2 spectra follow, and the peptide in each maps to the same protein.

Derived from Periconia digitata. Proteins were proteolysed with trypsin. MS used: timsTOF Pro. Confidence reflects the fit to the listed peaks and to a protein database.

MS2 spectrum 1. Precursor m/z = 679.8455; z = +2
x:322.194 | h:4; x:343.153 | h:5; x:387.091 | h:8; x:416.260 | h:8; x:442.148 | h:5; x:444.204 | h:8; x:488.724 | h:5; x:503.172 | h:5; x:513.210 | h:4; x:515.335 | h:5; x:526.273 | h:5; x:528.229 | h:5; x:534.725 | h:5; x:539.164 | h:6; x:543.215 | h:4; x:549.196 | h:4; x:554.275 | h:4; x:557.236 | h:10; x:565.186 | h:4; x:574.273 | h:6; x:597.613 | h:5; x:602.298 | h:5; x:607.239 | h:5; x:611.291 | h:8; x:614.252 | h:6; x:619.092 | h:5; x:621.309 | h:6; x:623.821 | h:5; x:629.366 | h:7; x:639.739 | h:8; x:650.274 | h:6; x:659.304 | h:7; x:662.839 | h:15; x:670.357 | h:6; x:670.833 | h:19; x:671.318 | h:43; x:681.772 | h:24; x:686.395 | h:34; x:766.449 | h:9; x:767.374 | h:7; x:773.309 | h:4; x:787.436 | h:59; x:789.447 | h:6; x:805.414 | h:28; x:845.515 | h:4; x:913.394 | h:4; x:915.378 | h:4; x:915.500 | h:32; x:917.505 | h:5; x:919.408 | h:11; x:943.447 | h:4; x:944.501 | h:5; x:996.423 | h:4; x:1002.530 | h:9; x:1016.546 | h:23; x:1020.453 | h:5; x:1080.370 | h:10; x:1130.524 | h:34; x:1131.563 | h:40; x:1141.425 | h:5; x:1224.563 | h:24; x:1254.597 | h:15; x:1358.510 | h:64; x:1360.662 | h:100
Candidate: VQDTQTGNVQIR
ID confidence: very strong, 99%
Interpreted peaks: 416.260 y3 | 444.204 b4 | 515.335 y4 | 621.309 y11-18^2 | 629.366 y5 | 686.395 y6 | 787.436 y7 | 915.500 y8 | 943.447 b9 | 1016.546 y9 | 1131.563 y10

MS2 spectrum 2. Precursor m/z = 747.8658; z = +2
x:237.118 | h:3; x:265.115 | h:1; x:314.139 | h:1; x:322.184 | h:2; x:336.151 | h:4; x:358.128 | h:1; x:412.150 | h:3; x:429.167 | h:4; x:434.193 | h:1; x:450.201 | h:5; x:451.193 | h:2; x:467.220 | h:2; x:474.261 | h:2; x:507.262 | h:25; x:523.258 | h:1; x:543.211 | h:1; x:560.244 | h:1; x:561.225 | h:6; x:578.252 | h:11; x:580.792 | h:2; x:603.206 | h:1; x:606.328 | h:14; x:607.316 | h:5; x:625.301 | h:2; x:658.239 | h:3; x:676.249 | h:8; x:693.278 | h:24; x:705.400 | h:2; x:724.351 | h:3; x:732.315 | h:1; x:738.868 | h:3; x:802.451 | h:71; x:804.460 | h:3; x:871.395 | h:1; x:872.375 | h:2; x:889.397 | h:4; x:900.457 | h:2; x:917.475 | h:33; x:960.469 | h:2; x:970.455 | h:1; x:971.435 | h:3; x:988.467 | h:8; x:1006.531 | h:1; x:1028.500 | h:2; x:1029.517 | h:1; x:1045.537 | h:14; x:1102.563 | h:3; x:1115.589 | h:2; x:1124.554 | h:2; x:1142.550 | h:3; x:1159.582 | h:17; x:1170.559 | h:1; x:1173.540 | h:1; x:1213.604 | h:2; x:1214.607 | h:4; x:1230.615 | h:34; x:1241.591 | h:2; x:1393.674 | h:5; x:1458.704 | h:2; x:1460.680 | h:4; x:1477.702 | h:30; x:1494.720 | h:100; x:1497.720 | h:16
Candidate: TYANQDPVVGQFR
ID confidence: very strong, 99%
Interpreted peaks: 237.118 a2 | 265.115 b2 | 322.184 y2 | 336.151 b3 | 429.167 internal ANQD | 450.201 b4 | 507.262 y4 | 560.244 b5-18 | 561.225 b5-17 | 578.252 b5 | 606.328 y5 | 676.249 b6-17 | 693.278 b6 | 705.400 y6 | 738.868 prec-18^2 | 802.451 y7 | 871.395 b8-18 | 872.375 b8-17 | 889.397 b8 | 900.457 y8-17 | 917.475 y8 | 960.469 a9 | 970.455 b9-18 | 971.435 b9-17 | 988.467 b9 | 1028.500 y9-17 | 1045.537 y9 | 1142.550 y10-17 | 1159.582 y10 | 1173.540 b11 | 1230.615 y11 | 1393.674 y12 | 1494.720 prec

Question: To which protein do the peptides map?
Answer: Superoxide dismutase (PDIGIT_LOCUS3559, A0A9W4XRW7).

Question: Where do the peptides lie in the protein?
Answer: VQDTQTGNVQIR (166-177), TYANQDPVVGQFR (178-190).

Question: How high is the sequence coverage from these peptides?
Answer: The protein has 231 residues and they cover 25 of them (11%).